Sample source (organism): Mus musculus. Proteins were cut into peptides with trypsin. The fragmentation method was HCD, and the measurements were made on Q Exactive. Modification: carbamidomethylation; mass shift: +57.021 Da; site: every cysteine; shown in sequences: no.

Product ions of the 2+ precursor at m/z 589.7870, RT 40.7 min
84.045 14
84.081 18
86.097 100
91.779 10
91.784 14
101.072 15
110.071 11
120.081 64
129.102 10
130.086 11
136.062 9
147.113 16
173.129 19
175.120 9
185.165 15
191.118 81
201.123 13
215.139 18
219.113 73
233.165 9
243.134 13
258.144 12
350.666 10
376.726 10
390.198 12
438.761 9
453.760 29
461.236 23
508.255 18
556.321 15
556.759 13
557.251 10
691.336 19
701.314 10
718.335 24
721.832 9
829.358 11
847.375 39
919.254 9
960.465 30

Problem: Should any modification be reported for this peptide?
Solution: No reportable modification.

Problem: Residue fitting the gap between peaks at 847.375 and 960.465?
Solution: The step is 113.090; leucine or isoleucine (L/I) has residue mass 113.084 and matches it.

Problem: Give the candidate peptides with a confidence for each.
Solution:
* AFIEQEANEK, confident

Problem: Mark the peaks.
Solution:
* 84.045 = immonium E-H2O
* 84.081 = immonium K-NH3
* 86.097 = immonium L/I
* 101.072 = immonium Q
* 120.081 = immonium F
* 129.102 = y1-H2O
* 130.086 = y1-NH3
* 147.113 = y1
* 191.118 = a2
* 215.139 = int(IE-CO)
* 219.113 = b2
* 243.134 = int(IE)
* 258.144 = y2-H2O
* 350.666 = y6-H2O++
* 390.198 = y3
* 461.236 = b4
* 701.314 = b6-NH3
* 718.335 = b6
* 829.358 = y7-H2O
* 847.375 = y7
* 960.465 = y8

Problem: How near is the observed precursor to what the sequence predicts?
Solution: Error in ppm: -1.8 (calculated m/z 589.7880).

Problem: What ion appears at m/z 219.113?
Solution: The signal at m/z 219.113 corresponds to b2, namely the first 2 residues (AF), charge 1+.

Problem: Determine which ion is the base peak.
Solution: It is immonium L/I at m/z 86.097: the immonium ion of leucine or isoleucine.